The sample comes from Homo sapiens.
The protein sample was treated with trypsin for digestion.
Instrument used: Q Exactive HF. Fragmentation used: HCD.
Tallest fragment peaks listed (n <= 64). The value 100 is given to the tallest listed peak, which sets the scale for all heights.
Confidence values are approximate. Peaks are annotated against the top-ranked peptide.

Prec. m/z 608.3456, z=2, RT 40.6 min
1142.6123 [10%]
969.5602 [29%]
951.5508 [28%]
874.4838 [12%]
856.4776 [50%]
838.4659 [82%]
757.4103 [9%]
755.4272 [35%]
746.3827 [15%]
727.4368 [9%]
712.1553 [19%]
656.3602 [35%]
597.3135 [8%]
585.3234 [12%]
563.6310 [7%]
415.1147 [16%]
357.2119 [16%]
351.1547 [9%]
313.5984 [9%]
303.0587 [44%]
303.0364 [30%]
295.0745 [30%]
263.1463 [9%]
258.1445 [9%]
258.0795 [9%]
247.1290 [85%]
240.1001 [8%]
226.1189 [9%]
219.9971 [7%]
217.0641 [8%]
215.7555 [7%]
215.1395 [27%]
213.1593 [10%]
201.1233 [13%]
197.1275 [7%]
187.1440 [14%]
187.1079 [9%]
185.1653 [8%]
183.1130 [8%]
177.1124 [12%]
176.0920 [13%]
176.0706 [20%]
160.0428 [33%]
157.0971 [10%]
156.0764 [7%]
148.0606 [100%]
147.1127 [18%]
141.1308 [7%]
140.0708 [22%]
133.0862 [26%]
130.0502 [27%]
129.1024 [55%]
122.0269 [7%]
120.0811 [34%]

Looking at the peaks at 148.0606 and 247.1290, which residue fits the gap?
The interval measures 99.0684 and matches valine (V), residue mass 99.0684.

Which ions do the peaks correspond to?
y1 148.0606; y2 247.1290; b2 258.1445; b3 357.2119; b5 585.3234; b6 656.3602; b7 755.4272; b8 856.4776; b9 969.5602; y1-H2O 130.0502; b8-H2O 838.4659; b9-H2O 951.5508; a7 727.4368; int VT-H2O 183.1130; int IV-CO 185.1653; int TI-CO 187.1440; int TI-H2O 197.1275; int VT 201.1233; int IV 213.1593; int TI 215.1395

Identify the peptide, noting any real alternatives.
KEVVEAVTIVE
Confidence: 0.99
Could also be: none in contention

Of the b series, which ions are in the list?
b2, b3, b5, b6, b7, b8 and b9.

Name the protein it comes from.
Large ribosomal subunit protein uL3 (RPL3, P39023), residues 70 to 80.

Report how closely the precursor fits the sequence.
Calc. m/z 608.3452, error +0.7 ppm.

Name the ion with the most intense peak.
Peak m/z 148.0606 -> y1: the last residue (E), charge 1+.